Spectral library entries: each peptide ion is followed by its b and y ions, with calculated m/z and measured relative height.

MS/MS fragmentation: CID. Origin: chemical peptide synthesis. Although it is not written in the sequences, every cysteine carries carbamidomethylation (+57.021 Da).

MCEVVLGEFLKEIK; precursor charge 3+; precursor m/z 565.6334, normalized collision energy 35
195.123; 1% = y3++
260.197; 10% = y2+
292.078; 11% = b2+
315.713; 1% = y5++
389.239; 5% = y3+
389.247; 5% = y6++
421.121; 5% = b3+
453.768; 1% = y7++
482.279; 7% = y8++
517.334; 2% = y4+
520.189; 3% = b4+
538.821; 8% = y9++
588.355; 15% = y10++
619.258; 3% = b5+
630.419; 2% = y5+
637.890; 22% = y11++
653.830; 1% = b11++
702.411; 100% = y12++
718.352; 17% = b12++
732.342; 2% = b6+
774.894; 2% = b13++
777.487; 2% = y6+
782.426; 91% = y13++
789.363; 1% = b7+
906.529; 1% = y7+
918.406; 2% = b8+
963.551; 3% = y8+
1065.474; 1% = b9+
1076.635; 1% = y9+
1175.703; 1% = y10+
1178.558; 2% = b10+
1274.772; 1% = y11+
1306.653; 1% = b11+
1435.696; 1% = b12+

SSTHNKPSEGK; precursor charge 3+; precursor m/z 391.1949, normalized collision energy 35
147.113; 16% = y1+
167.092; 25% = y3++
175.071; 22% = b2+
204.134; 27% = y2+
207.093; 1% = b4++
259.134; 35% = y5++
264.114; 1% = b5++
276.119; 11% = b3+
323.182; 4% = y6++
328.162; 14% = b6++
333.177; 34% = y3+
376.688; 19% = b7++
380.203; 29% = y7++
413.178; 6% = b4+
420.204; 8% = b8++
420.209; 8% = y4+
448.733; 44% = y8++
484.725; 29% = b9++
499.257; 100% = y9++
513.236; 4% = b10++
517.262; 46% = y5+
527.221; 4% = b5+
542.773; 21% = y10++
645.357; 3% = y6+
655.316; 12% = b6+
752.369; 1% = b7+
759.400; 3% = y7+
839.401; 1% = b8+

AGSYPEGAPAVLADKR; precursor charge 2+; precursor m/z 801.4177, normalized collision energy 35
303.214; 27% = y2+
379.161; 2% = b4+
418.241; 3% = y3+
435.264; 2% = y8++
470.782; 1% = y9++
476.214; 1% = b5+
489.278; 6% = y4+
563.814; 2% = y11++
602.362; 14% = y5+
605.257; 3% = b6+
612.341; 61% = y12++
662.278; 1% = b7+
701.430; 5% = y6+
714.362; 1% = b15++
733.315; 9% = b8+
737.388; 9% = y14++
765.899; 1% = y15++
772.468; 3% = y7+
830.368; 1% = b9+
869.520; 100% = y8+
901.405; 1% = b10+
940.557; 10% = y9+
997.579; 30% = y10+
1000.473; 5% = b11+
1113.557; 3% = b12+
1126.621; 9% = y11+
1184.595; 1% = b13+
1223.674; 63% = y12+
1299.622; 13% = b14+
1386.738; 1% = y13+
1427.717; 2% = b15+
1473.770; 1% = y14+

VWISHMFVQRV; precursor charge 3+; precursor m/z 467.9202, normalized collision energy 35
201.627; 1% = y3++
251.161; 1% = y4++
274.187; 1% = y2+
286.155; 28% = b2+
312.169; 1% = b5++
324.695; 1% = y5++
377.689; 1% = b6++
390.215; 3% = y6++
399.239; 2% = b3+
402.246; 5% = y3+
451.223; 4% = b7++
458.745; 31% = y7++
486.271; 1% = b4+
500.757; 3% = b8++
501.314; 6% = y4+
502.261; 19% = y8++
558.803; 100% = y9++
623.330; 2% = b5+
642.837; 1% = b10++
648.383; 4% = y5+
651.842; 33% = y10++
754.370; 1% = b6+
779.423; 2% = y6+
901.439; 1% = b7+
916.482; 1% = y7+
1003.514; 1% = y8+

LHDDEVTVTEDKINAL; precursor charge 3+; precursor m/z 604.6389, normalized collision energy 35
203.139; 2% = y2+
241.106; 1% = b4++
251.150; 1% = b2+
317.182; 3% = y3+
337.198; 1% = y6++
355.161; 1% = b6++
366.177; 1% = b3+
401.719; 1% = y7++
405.685; 3% = b7++
430.266; 2% = y4+
452.243; 7% = y8++
455.219; 9% = b8++
481.204; 1% = b4+
501.777; 3% = y9++
505.743; 11% = b9++
552.301; 8% = y10++
558.361; 3% = y5+
570.264; 9% = b10++
610.247; 1% = b5+
627.778; 2% = b11++
666.356; 1% = y12++
673.388; 10% = y6+
691.825; 5% = b12++
709.315; 4% = b6+
748.367; 15% = b13++
781.383; 1% = y14++
802.430; 8% = y7+
805.389; 49% = b14++
810.363; 6% = b7+
840.907; 100% = b15++
849.913; 3% = y15++
903.478; 12% = y8+
909.431; 8% = b8+
1002.547; 1% = y9+
1010.479; 1% = b9+
1103.594; 1% = y10+
1139.521; 1% = b10+
1254.548; 1% = b11+
1382.643; 1% = b12+

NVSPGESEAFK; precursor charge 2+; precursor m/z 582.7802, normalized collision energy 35
214.119; 29% = b2+
291.150; 1% = y5++
294.181; 1% = y2+
301.151; 12% = b3+
365.218; 1% = y3+
384.182; 1% = y7++
398.203; 1% = b4+
432.709; 4% = y8++
455.225; 1% = b5+
476.225; 25% = y9++
494.261; 1% = y4+
525.759; 1% = y10++
671.299; 1% = b7+
710.336; 1% = y6+
767.357; 2% = y7+
800.342; 1% = b8+
864.410; 63% = y8+
871.379; 1% = b9+
951.442; 100% = y9+
1018.448; 1% = b10+
1050.510; 1% = y10+

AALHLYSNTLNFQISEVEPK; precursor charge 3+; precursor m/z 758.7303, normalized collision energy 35
244.166; 16% = y2+
256.166; 1% = b3+
301.163; 2% = y5++
373.208; 23% = y3+
393.224; 2% = b4+
401.221; 1% = y7++
465.251; 7% = y8++
472.277; 11% = y4+
486.251; 18% = b9++
506.309; 3% = b5+
538.785; 12% = y9++
542.793; 17% = b10++
595.806; 18% = y10++
599.814; 35% = b11++
601.319; 29% = y5+
652.348; 11% = y11++
669.372; 15% = b6+
673.349; 83% = b12++
688.351; 94% = y6+
737.378; 100% = b13++
793.920; 93% = b14++
801.435; 85% = y7+
803.410; 5% = y14++
837.436; 26% = b15++
870.447; 9% = b8+
901.957; 21% = b16++
929.494; 53% = y8+
941.483; 5% = y16++
951.491; 91% = b17++
971.495; 23% = b9+
1010.013; 2% = y17++
1064.539; 6% = b19++
1066.555; 6% = y18++
1076.562; 32% = y9+
1084.579; 27% = b10+
1102.073; 4% = y19++
1190.605; 44% = y10+
1198.621; 15% = b11+
1303.689; 2% = y11+
1345.690; 6% = b12+
1473.749; 2% = b13+
1586.833; 1% = b14+

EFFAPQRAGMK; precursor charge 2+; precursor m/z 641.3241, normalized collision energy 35
277.118; 12% = b2+
278.153; 3% = y2+
281.660; 1% = y5++
335.175; 3% = y3+
394.216; 20% = y7++
406.212; 24% = y4+
424.187; 13% = b3+
429.734; 9% = y8++
438.722; 2% = b7++
474.240; 1% = b8++
495.224; 7% = b4+
502.751; 2% = b9++
503.269; 23% = y9++
562.313; 7% = y5+
568.271; 5% = b10++
576.803; 20% = y10++
592.277; 5% = b5+
690.372; 5% = y6+
720.335; 1% = b6+
787.424; 100% = y7+
858.461; 26% = y8+
876.436; 5% = b7+
947.473; 4% = b8+
1004.495; 8% = b9+
1005.530; 18% = y9+
1135.535; 15% = b10+
1152.598; 1% = y10+

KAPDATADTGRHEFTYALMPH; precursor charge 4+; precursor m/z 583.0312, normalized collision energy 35
156.077; 1% = y1+
200.139; 3% = b2+
242.132; 1% = b5++
249.131; 2% = y4++
253.130; 30% = y2+
284.649; 3% = y5++
297.192; 1% = b3+
328.174; 1% = b7++
362.184; 1% = b11+++
366.181; 10% = y6++
384.170; 13% = y3+
407.871; 2% = b12+++
412.219; 4% = b4+
416.705; 3% = y7++
436.211; 2% = b9++
450.885; 16% = b13+++
464.722; 1% = b10++
467.896; 1% = y11+++
483.256; 4% = b5+
486.903; 1% = y12+++
497.254; 42% = y4+
499.908; 20% = b14+++
520.586; 42% = y13+++
533.590; 73% = b15+++
542.773; 2% = b11++
554.760; 4% = y9++
558.928; 7% = y14+++
568.291; 50% = y5+
587.945; 10% = b16+++
611.624; 81% = b17+++
616.290; 5% = y16+++
623.290; 1% = y10++
639.969; 12% = y17+++
649.318; 11% = b18+++
655.341; 4% = b7+
675.823; 18% = b13++
678.311; 4% = y18+++
701.340; 3% = y11++
710.662; 100% = y19+++
725.349; 4% = b20+++
729.851; 11% = y12++
731.354; 36% = y6+
734.341; 55% = y20+++
749.358; 22% = b14++
770.368; 22% = b8+
780.375; 11% = y13++
799.882; 37% = b15++
832.402; 16% = y7+
837.888; 15% = y14++
871.416; 1% = b9+
873.407; 13% = y15++
881.413; 12% = b16++
916.932; 19% = b17++
923.931; 3% = y16++
928.437; 1% = b10+
959.449; 1% = y17++
973.474; 14% = b18++
979.471; 3% = y8+
1016.963; 1% = y18++
1038.994; 5% = b19++
1065.489; 1% = y19++
1084.538; 1% = b11+
1087.520; 1% = b20++
1108.513; 1% = y9+
1245.572; 1% = y10+
1401.673; 1% = y11+

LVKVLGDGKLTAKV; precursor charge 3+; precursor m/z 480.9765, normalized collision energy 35
159.113; 1% = y3++
171.131; 1% = b3++
213.160; 10% = b2+
246.181; 3% = y2+
266.179; 1% = y5++
277.207; 1% = b5++
305.718; 1% = b6++
317.218; 2% = y3+
330.226; 1% = y6++
341.255; 6% = b3+
358.737; 100% = y7++
416.250; 2% = y8++
418.266; 9% = y4+
440.323; 9% = b4+
444.761; 9% = y9++
455.790; 3% = b9++
501.303; 16% = y10++
512.332; 3% = b10++
531.350; 17% = y5+
550.837; 23% = y11++
553.407; 9% = b5+
562.856; 1% = b11++
598.374; 15% = b12++
610.429; 2% = b6+
614.885; 83% = y12++
659.445; 1% = y6+
662.422; 16% = b13++
664.419; 14% = y13++
716.466; 2% = y7+
725.456; 39% = b7+
782.477; 2% = b8+
831.493; 1% = y8+
888.515; 4% = y9+
910.572; 2% = b9+
1001.599; 2% = y10+
1023.656; 1% = b10+
1100.667; 1% = y11+
1124.704; 1% = b11+
1195.741; 1% = b12+

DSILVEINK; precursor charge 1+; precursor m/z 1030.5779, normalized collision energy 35
316.150; 12% = b3+
374.240; 31% = y3+
429.234; 37% = b4+
503.282; 75% = y4+
528.303; 35% = b5+
602.351; 49% = y5+
657.345; 100% = b6+
715.435; 44% = y6+
770.429; 32% = b7+
828.519; 15% = y7+
884.472; 7% = b8+
915.551; 99% = y8+

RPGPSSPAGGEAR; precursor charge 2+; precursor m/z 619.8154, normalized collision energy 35
175.119; 2% = y1+
246.156; 64% = y2+
254.161; 11% = b2+
311.183; 1% = b3+
329.169; 1% = y7++
340.180; 1% = b7++
375.199; 1% = y3+
375.698; 1% = b8++
404.209; 1% = b9++
408.235; 1% = b4+
416.201; 1% = y9++
432.720; 2% = b10++
464.728; 4% = y10++
489.242; 3% = y5+
493.239; 1% = y11++
495.267; 3% = b5+
497.241; 5% = b11++
532.760; 4% = b12++
541.765; 9% = y12++
560.279; 1% = y6+
582.299; 9% = b6+
657.331; 13% = y7+
679.352; 1% = b7+
744.363; 5% = y8+
750.389; 9% = b8+
807.411; 7% = b9+
831.396; 2% = y9+
864.432; 9% = b10+
928.448; 8% = y10+
985.470; 18% = y11+
993.475; 100% = b11+
1064.512; 17% = b12+
1082.522; 39% = y12+

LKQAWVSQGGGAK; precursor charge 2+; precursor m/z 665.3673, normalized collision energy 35
218.150; 1% = y2+
242.186; 24% = b2+
259.140; 1% = y6++
275.171; 3% = y3+
332.193; 3% = y4+
352.190; 5% = y8++
370.245; 29% = b3+
389.214; 16% = y5+
407.235; 2% = b7++
441.282; 19% = b4+
445.230; 1% = y9++
471.264; 1% = b8++
517.273; 9% = y6+
528.285; 1% = b10++
544.778; 3% = y11++
592.315; 4% = b12++
604.305; 87% = y7+
608.825; 19% = y12++
627.361; 30% = b5+
703.373; 74% = y8+
726.430; 38% = b6+
813.462; 7% = b7+
889.453; 83% = y9+
941.520; 7% = b8+
960.490; 85% = y10+
998.542; 6% = b9+
1055.563; 3% = b10+
1088.548; 100% = y11+
1112.585; 2% = b11+
1183.622; 7% = b12+
1216.643; 1% = y12+

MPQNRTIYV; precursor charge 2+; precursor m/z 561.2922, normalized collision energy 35
229.101; 2% = b2+
281.150; 62% = y2+
314.155; 1% = b5++
357.159; 13% = b3+
364.679; 3% = b6++
383.216; 3% = y6++
394.234; 2% = y3+
421.221; 18% = b7++
447.246; 9% = y7++
471.202; 3% = b4+
495.772; 97% = y8++
502.753; 70% = b8++
627.303; 8% = b5+
651.382; 4% = y5+
728.351; 8% = b6+
765.425; 13% = y6+
841.435; 100% = b7+
893.484; 15% = y7+
990.537; 15% = y8+
1004.498; 6% = b8+